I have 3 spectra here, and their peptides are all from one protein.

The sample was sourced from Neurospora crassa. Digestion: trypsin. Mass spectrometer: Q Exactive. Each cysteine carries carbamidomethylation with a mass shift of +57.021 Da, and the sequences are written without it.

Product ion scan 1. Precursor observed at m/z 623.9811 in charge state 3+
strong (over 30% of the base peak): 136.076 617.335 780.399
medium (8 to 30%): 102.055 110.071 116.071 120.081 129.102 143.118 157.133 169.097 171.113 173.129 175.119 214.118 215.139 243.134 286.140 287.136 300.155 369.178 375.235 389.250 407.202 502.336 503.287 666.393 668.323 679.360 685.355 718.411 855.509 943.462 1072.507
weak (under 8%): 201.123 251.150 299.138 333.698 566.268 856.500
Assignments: {"imm E": 102.055, "imm Y": 136.076, "a2+": 143.118, "b2+": 171.113, "internal SL-CO": 173.129, "y1+": 175.119, "internal SL": 201.123, "internal LT": 215.139, "internal IE": 243.134, "b3+": 286.140, "internal TNA": 287.136, "y3+": 375.235, "y5+": 617.335, "b7-NH3+": 668.323, "b7+": 685.355, "y6+": 780.399, "y7+": 943.462, "y8+": 1072.507}
Suggested sequence: LGDLTNAIEYYNQSLR, 99%

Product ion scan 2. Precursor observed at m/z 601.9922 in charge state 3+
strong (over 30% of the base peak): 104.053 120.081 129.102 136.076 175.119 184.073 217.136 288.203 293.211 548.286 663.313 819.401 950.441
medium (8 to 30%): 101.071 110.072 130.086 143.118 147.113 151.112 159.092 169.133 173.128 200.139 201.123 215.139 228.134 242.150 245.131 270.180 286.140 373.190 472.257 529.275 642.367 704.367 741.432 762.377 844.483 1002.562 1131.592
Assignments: {"imm Q": 101.071, "imm M": 104.053, "y1+": 175.119, "internal QV-CO": 200.139, "a2+": 217.136, "internal QV": 228.134, "internal IQ": 242.150, "b2+": 245.131, "internal VLG": 270.180, "y2+": 288.203, "b3+": 373.190, "b4+": 472.257, "y4+": 548.286, "b6+": 642.367, "y5+": 663.313, "b7+": 741.432, "y6+": 762.377, "y7+": 819.401, "y8+": 950.441}
Suggested sequence: MIQVLGVLMGVDMELR, 99%

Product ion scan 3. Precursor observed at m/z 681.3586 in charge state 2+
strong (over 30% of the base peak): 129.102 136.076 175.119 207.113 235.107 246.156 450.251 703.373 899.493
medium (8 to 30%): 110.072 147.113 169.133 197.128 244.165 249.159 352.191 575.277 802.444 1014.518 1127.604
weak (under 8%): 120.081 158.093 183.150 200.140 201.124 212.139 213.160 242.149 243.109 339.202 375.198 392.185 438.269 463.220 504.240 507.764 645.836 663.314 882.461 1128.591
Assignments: {"imm Y": 136.076, "y1-NH3+": 158.093, "internal PV-CO": 169.133, "y1+": 175.119, "internal PV": 197.128, "internal KA": 200.140, "a2+": 207.113, "b2+": 235.107, "y2+": 246.156, "y6++": 352.191, "y3+": 375.198, "y8++": 450.251, "b4+": 463.220, "y4+": 504.240, "y9++": 507.764, "y5+": 575.277, "y11++": 645.836, "y6+": 703.373, "y7+": 802.444, "y8-NH3+": 882.461, "y8+": 899.493, "y9+": 1014.518, "y10+": 1127.604}
Suggested sequence: AYIDPVKAEEAR, 99%

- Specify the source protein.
  Heat shock protein STI1 (NCU00714, Q7SET2).

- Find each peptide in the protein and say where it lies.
  MIQVLGVLMGVDMELR (183-198), LGDLTNAIEYYNQSLR (339-354), AYIDPVKAEEAR (379-390).

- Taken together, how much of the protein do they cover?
  covered=44; length=578 residues; coverage=8%